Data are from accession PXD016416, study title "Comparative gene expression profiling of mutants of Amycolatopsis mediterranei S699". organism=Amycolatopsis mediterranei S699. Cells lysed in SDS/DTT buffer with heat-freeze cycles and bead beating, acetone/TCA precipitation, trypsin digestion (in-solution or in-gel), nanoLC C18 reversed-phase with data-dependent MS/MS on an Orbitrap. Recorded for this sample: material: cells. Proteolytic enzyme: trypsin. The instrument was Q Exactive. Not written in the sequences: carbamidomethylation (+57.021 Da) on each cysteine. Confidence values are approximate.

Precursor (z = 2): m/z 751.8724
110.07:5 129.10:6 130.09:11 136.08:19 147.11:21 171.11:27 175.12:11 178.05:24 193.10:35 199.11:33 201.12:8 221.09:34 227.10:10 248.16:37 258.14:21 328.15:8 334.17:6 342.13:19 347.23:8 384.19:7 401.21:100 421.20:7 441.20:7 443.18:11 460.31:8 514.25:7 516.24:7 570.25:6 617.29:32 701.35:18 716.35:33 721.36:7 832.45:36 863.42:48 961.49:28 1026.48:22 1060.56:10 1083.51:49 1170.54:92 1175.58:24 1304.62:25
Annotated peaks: y1-H2O = 129.10 | y1-NH3 = 130.09 | y1 = 147.11 | a2 = 171.11 | b2 = 199.11 | y2 = 248.16 | b3 = 328.15 | internal PED = 342.13 | y3 = 347.23 | internal PEDV = 441.20 | b4 = 443.18 | y4 = 460.31 | y12^2+ = 701.35 | y7 = 832.45 | y8 = 961.49 | y9 = 1060.56 | y10 = 1175.58
Proposed sequence: TPEDVEGWELVTK (confident)
Mods: none | Elemental formula: C67H103N15O24 | Bond coverage: 10 of 12 | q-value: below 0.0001 | Protein's organism: Amycolatopsis mediterranei | Observed mass: 1501.730 Da | Order not fixed by the main ion series: G7-E9
Probable co-eluting peptide: GYISGYFVTDPER [z=2] - y1 = 175.12 | b2 = 221.09 | b3 = 334.17 | y3 = 401.21 | b4 = 421.20 | y4 = 516.24 | y5 = 617.29 | y6 = 716.35 | y7 = 863.42 | y8 = 1026.48 | y9 = 1083.51 | y10 = 1170.54